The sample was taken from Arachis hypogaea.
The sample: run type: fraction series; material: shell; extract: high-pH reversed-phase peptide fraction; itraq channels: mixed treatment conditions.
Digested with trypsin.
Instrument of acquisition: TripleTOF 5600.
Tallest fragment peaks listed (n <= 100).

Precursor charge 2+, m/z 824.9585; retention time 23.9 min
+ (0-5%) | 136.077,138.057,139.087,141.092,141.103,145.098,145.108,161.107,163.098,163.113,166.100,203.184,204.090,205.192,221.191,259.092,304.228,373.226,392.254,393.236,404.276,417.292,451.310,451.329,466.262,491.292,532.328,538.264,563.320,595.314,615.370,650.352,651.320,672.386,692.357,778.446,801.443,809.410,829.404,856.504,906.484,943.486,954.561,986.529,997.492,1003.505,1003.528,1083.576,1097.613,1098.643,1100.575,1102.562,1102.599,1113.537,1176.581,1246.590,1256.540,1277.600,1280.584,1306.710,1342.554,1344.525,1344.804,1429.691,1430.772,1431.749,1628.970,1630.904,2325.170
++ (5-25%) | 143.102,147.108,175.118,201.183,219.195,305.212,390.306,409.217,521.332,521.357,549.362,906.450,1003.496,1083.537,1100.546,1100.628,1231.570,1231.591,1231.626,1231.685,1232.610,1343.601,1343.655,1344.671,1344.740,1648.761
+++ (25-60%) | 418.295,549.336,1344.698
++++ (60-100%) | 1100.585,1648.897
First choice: [+304.2054]-LMPPPSAIEYAR (confidence 0.99)
Formula: C68[13C]7H121N18[15N]O20S; Precursor mass error: +3.8 ppm; Intensity explained: 38%; Bond coverage: 8 of 11; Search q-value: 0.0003; Protein: histone acetyltransferase (Ahy_A03g011405, A0A445DQM7); Position in protein: 338-349; Species: Arachis hypogaea; Stretches of unproven order: S6-I8, Y10-A11
Annotation: {"136.077": "immonium Y", "175.118": "y1", "305.212": "cleaved tag", "390.306": "a1", "409.217": "y3", "418.295": "b1", "466.262": "int(PPSAI)", "538.264": "y4", "549.336": "b2", "563.320": "int(PPPSAI)", "809.410": "y7", "906.484": "y8", "1003.528": "y9", "1083.537": "y10-17", "1100.575": "y10", "1231.626": "y11", "1648.897": "precursor"}